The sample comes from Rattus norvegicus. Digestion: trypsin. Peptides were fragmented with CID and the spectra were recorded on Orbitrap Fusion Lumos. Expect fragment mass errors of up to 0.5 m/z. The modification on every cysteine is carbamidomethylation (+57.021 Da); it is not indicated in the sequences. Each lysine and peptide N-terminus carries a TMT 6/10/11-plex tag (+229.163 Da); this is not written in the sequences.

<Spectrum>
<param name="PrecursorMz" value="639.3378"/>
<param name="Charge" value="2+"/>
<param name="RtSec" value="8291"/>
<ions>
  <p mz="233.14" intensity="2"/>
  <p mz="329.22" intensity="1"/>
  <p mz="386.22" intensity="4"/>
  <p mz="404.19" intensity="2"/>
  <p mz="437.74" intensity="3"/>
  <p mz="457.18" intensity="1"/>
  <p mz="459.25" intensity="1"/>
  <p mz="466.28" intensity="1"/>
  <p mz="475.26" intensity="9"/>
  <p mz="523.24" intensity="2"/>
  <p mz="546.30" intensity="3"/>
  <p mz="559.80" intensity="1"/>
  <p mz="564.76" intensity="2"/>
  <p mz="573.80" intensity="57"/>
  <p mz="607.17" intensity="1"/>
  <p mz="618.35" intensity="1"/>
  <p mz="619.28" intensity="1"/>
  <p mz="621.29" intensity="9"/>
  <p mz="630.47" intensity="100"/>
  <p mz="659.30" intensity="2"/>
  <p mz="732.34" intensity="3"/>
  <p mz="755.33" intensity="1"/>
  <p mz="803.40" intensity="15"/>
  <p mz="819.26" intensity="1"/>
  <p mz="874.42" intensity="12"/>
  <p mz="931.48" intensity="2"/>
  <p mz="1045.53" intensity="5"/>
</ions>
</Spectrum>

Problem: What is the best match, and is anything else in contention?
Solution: SAACLAAGNTL, 99%

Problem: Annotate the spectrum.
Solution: 233.14 (y2+); 386.22 (y4-H2O+); 404.19 (y4+); 457.18 (y5-H2O+); 459.25 (b3+); 475.26 (y5+); 546.30 (y6+); 619.28 (b4+); 630.47 (precursor-H2O++); 732.34 (b5+); 803.40 (b6+); 874.42 (b7+); 931.48 (b8+); 1045.53 (b9+)

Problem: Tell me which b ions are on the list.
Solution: b3, b4, b5, b6, b7, b8 and b9.

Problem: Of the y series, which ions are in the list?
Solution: y2, y4, y5 and y6.

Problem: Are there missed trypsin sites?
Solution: No site was missed.

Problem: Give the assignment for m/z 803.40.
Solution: The peak at m/z 803.40 belongs to b6+, i.e. the first 6 residues (SAACLA), charge 1+.